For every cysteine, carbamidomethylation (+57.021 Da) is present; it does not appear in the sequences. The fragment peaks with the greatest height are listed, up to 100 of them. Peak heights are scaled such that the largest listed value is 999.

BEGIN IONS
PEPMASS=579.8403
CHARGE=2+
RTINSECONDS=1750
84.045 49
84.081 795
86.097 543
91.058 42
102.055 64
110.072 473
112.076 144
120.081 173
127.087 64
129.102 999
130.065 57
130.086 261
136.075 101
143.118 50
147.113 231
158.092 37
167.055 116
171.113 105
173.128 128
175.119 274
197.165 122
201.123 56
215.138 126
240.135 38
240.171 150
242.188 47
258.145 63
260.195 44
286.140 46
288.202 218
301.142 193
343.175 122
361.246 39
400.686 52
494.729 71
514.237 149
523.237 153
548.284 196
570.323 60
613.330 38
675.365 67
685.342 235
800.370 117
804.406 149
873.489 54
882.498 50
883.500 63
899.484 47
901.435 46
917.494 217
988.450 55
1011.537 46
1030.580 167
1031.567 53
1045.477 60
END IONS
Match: KLIEANETLK 99%
Calculated monoisotopic mass: 1157.6656 Da
Share of listed intensity explained: 46%
Bonds covered: 7 of 9
Protein match: NADPH-dependent FMN reductase-like domain-containing protein (DPMN_047477, A0A9D4DAF2)
Location: 69-78
Taxon: Dreissena polymorpha
Order taken from the database: A5-E7
Assigned peaks: 129.102 [y1-H2O]; 84.081 [imm K-NH3]; 86.097 [imm L/I]; 130.086 [y1-NH3]; 147.113 [y1]; 917.494 [y8]; 1030.580 [y9]; 804.406 [y7]; 675.365 [y6]; 102.055 [imm E]; 84.045 [imm E-H2O]; 242.188 [b2]; 899.484 [b8]; 260.195 [y2]; 361.246 [y3]

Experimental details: Sample from Dreissena polymorpha. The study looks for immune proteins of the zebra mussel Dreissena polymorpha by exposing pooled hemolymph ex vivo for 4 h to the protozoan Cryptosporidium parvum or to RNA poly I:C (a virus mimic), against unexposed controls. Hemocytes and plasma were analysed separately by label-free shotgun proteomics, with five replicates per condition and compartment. The protease used was trypsin. The data come from Q Exactive HF.